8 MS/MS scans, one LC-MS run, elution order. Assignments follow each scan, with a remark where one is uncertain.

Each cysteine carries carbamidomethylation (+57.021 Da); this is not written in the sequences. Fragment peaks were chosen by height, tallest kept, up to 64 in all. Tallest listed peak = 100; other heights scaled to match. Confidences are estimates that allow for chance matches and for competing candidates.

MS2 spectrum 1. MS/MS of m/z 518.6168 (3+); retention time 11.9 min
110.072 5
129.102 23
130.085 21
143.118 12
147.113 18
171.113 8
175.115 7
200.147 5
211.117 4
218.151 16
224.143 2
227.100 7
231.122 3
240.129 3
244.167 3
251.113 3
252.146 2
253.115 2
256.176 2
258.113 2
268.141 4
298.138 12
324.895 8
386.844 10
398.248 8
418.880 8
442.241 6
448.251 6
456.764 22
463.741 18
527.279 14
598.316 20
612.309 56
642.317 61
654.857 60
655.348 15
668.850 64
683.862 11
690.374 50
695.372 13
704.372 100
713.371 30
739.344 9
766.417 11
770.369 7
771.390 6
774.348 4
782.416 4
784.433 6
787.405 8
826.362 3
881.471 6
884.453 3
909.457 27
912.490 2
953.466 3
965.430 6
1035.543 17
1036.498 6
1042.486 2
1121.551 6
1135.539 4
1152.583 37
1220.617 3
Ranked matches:
- AVAREDAGRPEALAK	very strong
Precursor mass error: -2.3 ppm; Intensity explained: 63%; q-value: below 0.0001; Measured neutral mass: 1552.829 Da; Residues whose order the peaks leave open: A1-V2, A3-R4, E5-D6, P10-E11
Annotated peaks:
147.113  y1
218.151  y2
456.764  y9++
171.113  b2
398.248  b4
642.317  b6
713.371  b7
770.369  b8
463.741  b9++
1152.583  b11
612.309  b12++
668.850  b13++
704.372  b14++
129.102  y1-H2O
130.085  y1-NH3
448.251  y9-NH3++
683.862  y13-NH3++
224.143  b3-H2O
909.457  b9-NH3
1135.539  b11-NH3
695.372  b14-H2O++
143.118  a2
227.100  int. PE
298.138  int. PEA

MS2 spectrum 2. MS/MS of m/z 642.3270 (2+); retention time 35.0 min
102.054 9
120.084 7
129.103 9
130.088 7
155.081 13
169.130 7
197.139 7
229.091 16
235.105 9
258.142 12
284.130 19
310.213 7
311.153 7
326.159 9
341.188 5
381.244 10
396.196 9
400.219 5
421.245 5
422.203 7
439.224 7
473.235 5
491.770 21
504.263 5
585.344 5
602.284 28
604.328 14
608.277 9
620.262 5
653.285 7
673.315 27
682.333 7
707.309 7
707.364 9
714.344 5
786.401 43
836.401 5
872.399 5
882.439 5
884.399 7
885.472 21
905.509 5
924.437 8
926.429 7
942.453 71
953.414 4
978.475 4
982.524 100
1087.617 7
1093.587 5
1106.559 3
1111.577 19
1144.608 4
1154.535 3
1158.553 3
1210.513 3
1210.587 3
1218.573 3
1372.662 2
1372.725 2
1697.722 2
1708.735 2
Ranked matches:
- ATEPVIAYYEK	very strong
Precursor mass error: -3.9 ppm; Intensity explained: 50%; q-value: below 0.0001; Measured neutral mass: 1282.639 Da; Residues whose order the peaks leave open: A1-T2, Y9-K11
Annotated peaks:
439.224  y3
602.284  y4
673.315  y5
786.401  y6
885.472  y7
982.524  y8
491.770  y8++
1111.577  y9
129.103  y1-H2O
130.088  y1-NH3
258.142  y2-H2O
155.081  b2-H2O
284.130  b3-H2O
310.213  int. PVI
102.054  imm(E)

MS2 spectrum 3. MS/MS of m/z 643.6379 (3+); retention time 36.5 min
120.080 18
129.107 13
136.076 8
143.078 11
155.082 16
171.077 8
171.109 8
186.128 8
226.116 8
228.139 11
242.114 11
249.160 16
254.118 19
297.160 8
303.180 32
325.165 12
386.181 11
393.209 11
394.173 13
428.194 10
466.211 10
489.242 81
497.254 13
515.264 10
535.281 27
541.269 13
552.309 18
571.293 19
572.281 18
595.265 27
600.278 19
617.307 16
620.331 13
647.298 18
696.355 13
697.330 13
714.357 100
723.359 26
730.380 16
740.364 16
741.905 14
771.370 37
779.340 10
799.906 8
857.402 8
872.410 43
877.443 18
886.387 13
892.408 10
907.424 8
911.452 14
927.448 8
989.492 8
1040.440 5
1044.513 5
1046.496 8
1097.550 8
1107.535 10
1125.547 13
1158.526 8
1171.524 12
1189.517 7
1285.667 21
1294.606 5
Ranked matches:
- GPLGNIGMP(ox)GM(ox)TGPQGEAGR	weak
- GPLGNIGM(ox)PGM(ox)TGPQGEAGR	very weak
- GPIGNIGM(ox)PGM(ox)TGPQGEAGR	very weak
Measured neutral mass: 1927.892 Da
Annotated peaks for the first candidate:
303.180  y3
489.242  y5
617.307  y6
714.357  y7
771.370  y8
872.410  y9
1189.517  y12
595.265  y12++
155.082  b2
552.309  b6
740.364  b8
1158.526  b12
600.278  y6-NH3
696.355  y7-H2O
697.330  y7-NH3
428.194  y9-NH3++
1171.524  y12-H2O
927.448  y19-H2O++
535.281  b6-NH3
723.359  b8-NH3
1040.440  b11-NH3
1294.606  b14-H2O
171.077  int. P(ox)G
226.116  int. PQ

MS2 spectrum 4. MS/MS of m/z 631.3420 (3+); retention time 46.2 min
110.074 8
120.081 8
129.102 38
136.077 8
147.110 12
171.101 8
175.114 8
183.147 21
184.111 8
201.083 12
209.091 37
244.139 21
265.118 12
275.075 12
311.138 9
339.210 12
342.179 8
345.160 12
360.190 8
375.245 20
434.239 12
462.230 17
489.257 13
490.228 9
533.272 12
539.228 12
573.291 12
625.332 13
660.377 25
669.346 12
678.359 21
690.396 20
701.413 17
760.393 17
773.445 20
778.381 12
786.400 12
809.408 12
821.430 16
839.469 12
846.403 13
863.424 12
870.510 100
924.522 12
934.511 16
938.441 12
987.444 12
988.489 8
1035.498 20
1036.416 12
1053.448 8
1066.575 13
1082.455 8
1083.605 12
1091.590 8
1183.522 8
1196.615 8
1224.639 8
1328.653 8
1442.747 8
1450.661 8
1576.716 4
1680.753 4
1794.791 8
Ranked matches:
- KQGGLGHMNVPLVADSLR	strong
Precursor mass error: -3.0 ppm; Intensity explained: 28%; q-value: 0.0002; Measured neutral mass: 1891.004 Da; Residues whose order the peaks leave open: K1-H7, V13-R18
Annotated peaks:
660.377  y6
773.445  y7
870.510  y8
1083.605  y10
678.359  b7
809.408  b8
462.230  b9++
1066.575  y10-NH3
625.332  parent-H2O+++
345.160  int. MNV
110.074  imm(H)

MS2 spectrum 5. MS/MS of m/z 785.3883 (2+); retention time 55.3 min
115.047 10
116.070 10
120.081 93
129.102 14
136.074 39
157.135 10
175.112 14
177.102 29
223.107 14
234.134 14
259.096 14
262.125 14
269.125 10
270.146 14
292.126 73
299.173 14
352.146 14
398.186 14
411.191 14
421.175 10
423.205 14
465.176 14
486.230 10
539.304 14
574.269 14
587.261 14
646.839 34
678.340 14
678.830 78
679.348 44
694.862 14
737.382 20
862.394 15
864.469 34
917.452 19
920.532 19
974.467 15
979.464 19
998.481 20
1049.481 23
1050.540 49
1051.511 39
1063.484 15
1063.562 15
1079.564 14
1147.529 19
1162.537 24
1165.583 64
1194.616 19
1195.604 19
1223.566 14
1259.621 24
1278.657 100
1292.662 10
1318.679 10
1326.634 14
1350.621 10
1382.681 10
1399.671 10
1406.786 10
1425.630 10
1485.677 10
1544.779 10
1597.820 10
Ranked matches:
- YQLDADTLSESLSK	strong
Precursor mass error: +3.2 ppm; Intensity explained: 30%; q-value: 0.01; Measured neutral mass: 1568.762 Da; Residues whose order the peaks leave open: Y1-Q2, A5-D6, T7-S11, L12-K14
Annotated peaks:
864.469  y8
1050.540  y10
1165.583  y11
1278.657  y12
292.126  b2
1223.566  b11
1147.529  y11-H2O
574.269  y11-H2O++
694.862  y13-H2O++
136.074  imm(Y)

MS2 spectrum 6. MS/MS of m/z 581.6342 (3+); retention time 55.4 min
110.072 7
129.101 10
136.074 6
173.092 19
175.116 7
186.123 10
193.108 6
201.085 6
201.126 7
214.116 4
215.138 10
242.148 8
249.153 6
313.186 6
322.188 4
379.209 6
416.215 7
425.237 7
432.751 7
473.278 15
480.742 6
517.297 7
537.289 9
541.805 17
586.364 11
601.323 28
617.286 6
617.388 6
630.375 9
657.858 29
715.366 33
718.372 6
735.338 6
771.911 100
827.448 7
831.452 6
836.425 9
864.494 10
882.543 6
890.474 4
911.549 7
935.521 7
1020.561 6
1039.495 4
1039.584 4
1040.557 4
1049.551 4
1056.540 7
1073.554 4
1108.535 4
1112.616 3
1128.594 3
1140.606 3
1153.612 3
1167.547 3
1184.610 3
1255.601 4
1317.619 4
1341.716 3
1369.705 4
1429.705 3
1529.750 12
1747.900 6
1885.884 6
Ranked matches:
- AELDIQLEELERER	very strong
Precursor mass error: -2.2 ppm; Intensity explained: 47%; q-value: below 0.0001; Measured neutral mass: 1741.881 Da; Residues whose order the peaks leave open: E9-E13
Annotated peaks:
175.116  y1
416.215  y6++
480.742  y7++
1073.554  y8
537.289  y8++
601.323  y9++
657.858  y10++
1429.705  y11
715.366  y11++
771.911  y12++
836.425  y13++
201.085  b2
1056.540  y8-NH3
1184.610  y9-NH3
173.092  a2
242.148  int. IQ

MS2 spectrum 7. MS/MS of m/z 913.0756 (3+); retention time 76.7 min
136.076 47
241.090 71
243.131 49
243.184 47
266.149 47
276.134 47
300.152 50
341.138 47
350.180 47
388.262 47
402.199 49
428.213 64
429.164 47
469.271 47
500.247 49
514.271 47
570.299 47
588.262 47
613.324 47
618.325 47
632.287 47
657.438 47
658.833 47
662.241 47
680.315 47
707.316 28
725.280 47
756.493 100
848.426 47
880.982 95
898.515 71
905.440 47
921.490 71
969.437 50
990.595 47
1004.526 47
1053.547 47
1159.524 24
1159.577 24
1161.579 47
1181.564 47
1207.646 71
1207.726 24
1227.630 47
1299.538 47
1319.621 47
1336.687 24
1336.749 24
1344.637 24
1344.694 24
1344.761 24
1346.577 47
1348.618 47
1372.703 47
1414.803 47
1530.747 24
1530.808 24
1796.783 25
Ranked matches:
- LEEQDDDPTDNEEGCSFVVGLIQK	strong
Precursor mass error: -0.8 ppm; Intensity explained: 14%; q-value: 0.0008; Measured neutral mass: 2736.205 Da; Residues whose order the peaks leave open: L1-E2, E3-E12, G14-C15, S16-F17, V19-L21, I22-K24
Annotated peaks:
388.262  y3
657.438  y6
756.493  y7
990.595  y9
1207.646  y11
1336.687  y12
243.131  b2

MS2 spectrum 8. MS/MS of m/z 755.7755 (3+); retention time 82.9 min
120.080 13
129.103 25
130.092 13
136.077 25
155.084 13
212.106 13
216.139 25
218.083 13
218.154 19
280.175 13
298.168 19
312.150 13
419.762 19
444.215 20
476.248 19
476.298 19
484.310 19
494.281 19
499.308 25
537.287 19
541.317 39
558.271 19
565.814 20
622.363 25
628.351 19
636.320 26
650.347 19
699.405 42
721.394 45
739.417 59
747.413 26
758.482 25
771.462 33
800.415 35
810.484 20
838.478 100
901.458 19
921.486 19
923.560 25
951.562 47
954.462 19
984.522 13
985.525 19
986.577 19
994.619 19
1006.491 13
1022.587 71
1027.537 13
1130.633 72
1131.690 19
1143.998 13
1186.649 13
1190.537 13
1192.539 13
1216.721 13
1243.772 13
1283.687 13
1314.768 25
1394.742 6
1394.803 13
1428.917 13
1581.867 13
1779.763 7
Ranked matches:
- RVEGVPTVIALGSDLGKEILAK	strong
Precursor mass error: -2.5 ppm; Intensity explained: 44%; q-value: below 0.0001; Protein match: Collagen alpha-2(VI) chain (LOC109098327, A0A8C1MPB0); Measured neutral mass: 2264.305 Da; Residues whose order the peaks leave open: R1-V5, P6-T7, G12-S13, G16-L20, A21-K22
Annotated peaks:
218.154  y2
758.482  y7
986.577  y9
1130.633  y11
565.814  y11++
622.363  y12++
1314.768  y13
541.317  b5
739.417  b7
838.478  b8
951.562  b9
1022.587  b10
1394.742  b14
129.103  y1-H2O
120.080  b2-NH3++
721.394  b7-H2O
810.484  a8
484.310  int. KEIL

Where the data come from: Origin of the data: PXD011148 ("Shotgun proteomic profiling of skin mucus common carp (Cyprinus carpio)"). The sample was prepared from Cyprinus carpio. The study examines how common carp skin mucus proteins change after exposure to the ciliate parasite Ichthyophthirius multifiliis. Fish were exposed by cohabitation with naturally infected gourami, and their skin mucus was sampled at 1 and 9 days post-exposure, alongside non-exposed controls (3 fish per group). Experimental condition: material: skin mucus; treatment: non-exposed control; group: non-exposed control. Digested with trypsin. Acquired on TripleTOF 5600.